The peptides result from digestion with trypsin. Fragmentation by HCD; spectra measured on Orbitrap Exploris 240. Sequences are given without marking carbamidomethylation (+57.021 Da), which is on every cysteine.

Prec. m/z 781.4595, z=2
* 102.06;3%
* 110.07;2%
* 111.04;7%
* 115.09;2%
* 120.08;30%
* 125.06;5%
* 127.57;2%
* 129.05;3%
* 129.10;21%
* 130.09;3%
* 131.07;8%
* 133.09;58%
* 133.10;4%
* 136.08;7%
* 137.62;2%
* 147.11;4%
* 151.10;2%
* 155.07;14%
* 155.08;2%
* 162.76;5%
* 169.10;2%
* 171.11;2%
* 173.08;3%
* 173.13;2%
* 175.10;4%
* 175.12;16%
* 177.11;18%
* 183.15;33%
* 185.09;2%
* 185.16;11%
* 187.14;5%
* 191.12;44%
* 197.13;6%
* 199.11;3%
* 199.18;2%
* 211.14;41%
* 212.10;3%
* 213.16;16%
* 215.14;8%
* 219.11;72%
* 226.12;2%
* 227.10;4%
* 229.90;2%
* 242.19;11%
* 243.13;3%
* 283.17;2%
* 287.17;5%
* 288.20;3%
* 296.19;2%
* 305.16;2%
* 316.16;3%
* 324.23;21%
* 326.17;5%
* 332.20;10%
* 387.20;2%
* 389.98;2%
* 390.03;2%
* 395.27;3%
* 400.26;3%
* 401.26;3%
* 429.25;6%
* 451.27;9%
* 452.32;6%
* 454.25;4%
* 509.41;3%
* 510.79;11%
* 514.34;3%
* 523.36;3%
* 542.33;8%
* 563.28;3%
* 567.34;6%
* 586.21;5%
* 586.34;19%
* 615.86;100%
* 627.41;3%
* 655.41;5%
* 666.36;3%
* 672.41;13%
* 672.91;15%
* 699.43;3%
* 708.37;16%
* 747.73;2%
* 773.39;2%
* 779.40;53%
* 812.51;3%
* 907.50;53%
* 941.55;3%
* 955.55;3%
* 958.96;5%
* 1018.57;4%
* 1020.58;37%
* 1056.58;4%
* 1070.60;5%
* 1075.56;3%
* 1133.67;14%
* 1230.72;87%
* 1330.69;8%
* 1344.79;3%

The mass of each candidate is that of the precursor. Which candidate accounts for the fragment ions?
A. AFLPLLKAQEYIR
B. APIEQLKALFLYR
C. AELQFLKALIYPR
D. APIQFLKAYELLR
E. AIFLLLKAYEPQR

Answer: A, AFLPLLKAQEYIR.

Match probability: 99%
Peaks accounted for: y10²⁺ (615.86), y10 (1230.72), b2 (219.11), y6 (779.40), y7 (907.50), a2 (191.12), internal LP (211.14), y8 (1020.58), internal LP-CO (183.15), F immonium (120.08), internal LPL (324.23), y5 (708.37), y1 (175.12), y11²⁺ 13C (672.91), y9 (1133.67), y11²⁺ (672.41), y8²⁺ (510.79), internal LK (242.19), b3 (332.20), y3 (451.27), b5 (542.33), Y immonium (136.08), b4 (429.25), y9²⁺ (567.34), internal PLLK (452.32), b6 (655.41), y7²⁺ (454.25), y2 (288.20), E immonium (102.06), a4 (401.26), internal PLLKA (523.36), y4-NH3 (563.28), a5 (514.34)